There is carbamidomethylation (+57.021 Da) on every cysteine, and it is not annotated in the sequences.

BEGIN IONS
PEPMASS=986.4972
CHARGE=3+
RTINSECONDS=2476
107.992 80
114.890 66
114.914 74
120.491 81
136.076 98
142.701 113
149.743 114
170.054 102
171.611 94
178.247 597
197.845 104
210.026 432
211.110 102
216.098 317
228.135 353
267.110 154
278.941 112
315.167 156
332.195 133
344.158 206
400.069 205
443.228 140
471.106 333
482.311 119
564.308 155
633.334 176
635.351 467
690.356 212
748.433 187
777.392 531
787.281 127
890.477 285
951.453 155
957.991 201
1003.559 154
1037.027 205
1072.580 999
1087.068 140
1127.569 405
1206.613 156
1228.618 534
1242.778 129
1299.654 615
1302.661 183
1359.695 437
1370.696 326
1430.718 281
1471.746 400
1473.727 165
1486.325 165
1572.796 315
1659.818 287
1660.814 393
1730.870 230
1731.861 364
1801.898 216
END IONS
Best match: LNSQSQQVSALAASTTAATSEYIAKSSSR
Confidence: almost certain
Runners-up: none close
Chemical formula: C122H205N37O48
Calculated monoisotopic mass: 2956.4738 Da
Precursor error: -1.4 ppm
Explained intensity: 46%
Cleavages seen: 17 of 28
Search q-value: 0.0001
Ion assignments: 564.308 y5; 635.351 y6; 748.433 y7; 1127.569 y10; 1228.618 y11; 1299.654 y12; 1370.696 y13; 1471.746 y14; 1572.796 y15; 1659.818 y16; 1730.870 y17; 1801.898 y18; 957.991 y19++; 1037.027 y21++; 228.135 b2; 315.167 b3; 443.228 b4; 211.110 b2-NH3; 344.158 QSQ internal; 136.076 immonium Y; 1660.814 y16 isotope; 1731.861 y17 isotope

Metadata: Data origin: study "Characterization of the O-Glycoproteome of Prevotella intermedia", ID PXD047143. This sample is of Prevotella intermedia ATCC 25611 = DSM 20706 origin. Experimental condition: strain: ATCC 25611. The digest was prepared with trypsin. Instrument = Orbitrap Fusion Lumos.